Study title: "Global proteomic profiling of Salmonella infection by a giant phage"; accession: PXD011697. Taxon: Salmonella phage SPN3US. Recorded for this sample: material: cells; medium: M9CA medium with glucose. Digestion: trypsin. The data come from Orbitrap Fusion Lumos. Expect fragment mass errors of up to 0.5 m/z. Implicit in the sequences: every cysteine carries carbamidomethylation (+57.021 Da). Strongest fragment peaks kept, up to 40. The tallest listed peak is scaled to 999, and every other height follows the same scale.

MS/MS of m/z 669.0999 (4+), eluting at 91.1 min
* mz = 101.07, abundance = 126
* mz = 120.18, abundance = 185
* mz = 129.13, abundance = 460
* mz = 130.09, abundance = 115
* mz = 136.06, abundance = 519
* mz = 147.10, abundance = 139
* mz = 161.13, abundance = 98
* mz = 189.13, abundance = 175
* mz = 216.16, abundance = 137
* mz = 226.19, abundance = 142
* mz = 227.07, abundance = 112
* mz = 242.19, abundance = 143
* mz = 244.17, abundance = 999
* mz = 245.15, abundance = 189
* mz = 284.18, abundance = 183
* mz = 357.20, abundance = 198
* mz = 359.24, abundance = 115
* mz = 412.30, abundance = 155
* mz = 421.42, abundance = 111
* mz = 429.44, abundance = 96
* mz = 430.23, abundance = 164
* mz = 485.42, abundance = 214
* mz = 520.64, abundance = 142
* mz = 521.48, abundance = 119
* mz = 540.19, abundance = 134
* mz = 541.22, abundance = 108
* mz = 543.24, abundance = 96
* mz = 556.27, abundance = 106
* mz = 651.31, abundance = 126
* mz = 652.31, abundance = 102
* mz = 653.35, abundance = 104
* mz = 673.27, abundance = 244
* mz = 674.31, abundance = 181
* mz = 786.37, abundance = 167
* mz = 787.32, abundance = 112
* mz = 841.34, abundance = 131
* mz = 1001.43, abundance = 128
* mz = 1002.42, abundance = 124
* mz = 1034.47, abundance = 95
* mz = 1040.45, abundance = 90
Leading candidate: STLKPEGQQALDQLYSQLSNLDPK - 99%
Elemental formula: C116H189N31O41; Theoretical neutral mass: 2672.3657 Da; Precursor error: +1.8 ppm; Backbone bonds with an ion: 12 of 23
Peaks accounted for:
147.10 y1
244.17 y2
359.24 y3
673.27 y6
786.37 y7
1001.43 y9
189.13 b2
430.23 b4
357.20 b7^2
841.34 b8
421.42 b8^2
485.42 b9^2
1040.45 b10
520.64 b10^2
129.13 y1-H2O
226.19 y2-H2O
284.18 b3-H2O
161.13 a2
412.30 b4-H2O or b8-H2O^2
136.06 imm(Y)